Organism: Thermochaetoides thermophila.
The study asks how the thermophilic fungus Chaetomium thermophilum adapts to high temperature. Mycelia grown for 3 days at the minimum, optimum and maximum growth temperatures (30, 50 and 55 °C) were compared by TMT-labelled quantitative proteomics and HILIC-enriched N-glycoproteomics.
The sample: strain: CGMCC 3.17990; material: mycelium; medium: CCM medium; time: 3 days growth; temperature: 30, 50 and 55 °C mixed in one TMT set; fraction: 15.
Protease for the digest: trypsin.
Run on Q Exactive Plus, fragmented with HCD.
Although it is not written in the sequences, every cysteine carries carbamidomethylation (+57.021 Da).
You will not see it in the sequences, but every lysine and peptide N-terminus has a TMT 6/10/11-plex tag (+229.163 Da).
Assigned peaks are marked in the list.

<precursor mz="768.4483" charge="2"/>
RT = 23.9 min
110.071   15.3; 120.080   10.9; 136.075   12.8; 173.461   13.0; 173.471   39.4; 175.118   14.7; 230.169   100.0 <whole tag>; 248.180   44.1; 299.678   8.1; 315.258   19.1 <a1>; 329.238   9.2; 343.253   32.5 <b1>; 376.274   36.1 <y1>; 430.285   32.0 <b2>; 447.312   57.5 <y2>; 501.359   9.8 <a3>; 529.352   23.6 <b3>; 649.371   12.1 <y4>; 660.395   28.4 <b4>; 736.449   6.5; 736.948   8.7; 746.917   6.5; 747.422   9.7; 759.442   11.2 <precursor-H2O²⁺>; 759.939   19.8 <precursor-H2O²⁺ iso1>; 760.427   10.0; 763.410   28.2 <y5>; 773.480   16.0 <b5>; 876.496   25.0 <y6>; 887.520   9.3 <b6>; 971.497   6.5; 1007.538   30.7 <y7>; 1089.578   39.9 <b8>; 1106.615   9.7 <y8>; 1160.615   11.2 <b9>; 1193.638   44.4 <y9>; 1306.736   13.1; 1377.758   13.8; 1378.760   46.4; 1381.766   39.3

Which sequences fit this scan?
ISVMLNSDAK 0.99

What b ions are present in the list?
b1, b2, b3, b4, b5, b6, b8 and b9.

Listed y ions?
y1, y2, y4, y5, y6, y7, y8 and y9.